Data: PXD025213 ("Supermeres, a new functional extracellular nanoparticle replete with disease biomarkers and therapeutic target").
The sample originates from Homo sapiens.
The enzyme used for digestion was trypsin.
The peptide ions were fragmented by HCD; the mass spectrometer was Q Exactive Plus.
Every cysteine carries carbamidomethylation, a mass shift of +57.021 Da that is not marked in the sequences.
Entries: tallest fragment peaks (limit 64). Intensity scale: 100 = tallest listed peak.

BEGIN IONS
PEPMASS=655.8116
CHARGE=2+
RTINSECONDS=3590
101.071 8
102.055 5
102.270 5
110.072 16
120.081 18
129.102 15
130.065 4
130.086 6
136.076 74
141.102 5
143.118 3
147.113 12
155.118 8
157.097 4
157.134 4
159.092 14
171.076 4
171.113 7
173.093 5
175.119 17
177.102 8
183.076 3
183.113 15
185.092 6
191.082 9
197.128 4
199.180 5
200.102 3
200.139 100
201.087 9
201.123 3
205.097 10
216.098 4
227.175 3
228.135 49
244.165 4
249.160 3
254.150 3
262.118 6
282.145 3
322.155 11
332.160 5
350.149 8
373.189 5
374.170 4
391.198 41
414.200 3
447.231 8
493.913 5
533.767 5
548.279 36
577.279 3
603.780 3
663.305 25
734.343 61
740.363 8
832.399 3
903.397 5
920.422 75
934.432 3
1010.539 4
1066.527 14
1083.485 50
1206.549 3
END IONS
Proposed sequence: NLYWADTGTNR (confidence 0.99)
Modifications: none; Elemental formula: C57H83N17O19; Intensity explained: 68%; Bond coverage: 7 of 10; Neutral mass: 1309.609 Da; Residues the ladder does not order: N1-L2, G8-N10
Identified fragments: 200.139 [a2], 920.422 [y8], 136.076 [imm(Y)], 734.343 [y7], 1083.485 [y9], 228.135 [b2], 391.198 [b3], 548.279 [y5], 663.305 [y6], 175.119 [y1], 159.092 [imm(W)], 322.155 [int(YW-28)], 350.149 [int(YW)], 447.231 [y4], 332.160 [y6^2], 373.189 [b3-18], 903.397 [b8-18], 374.170 [b3-17], 216.098 [int(TN)], 577.279 [b4]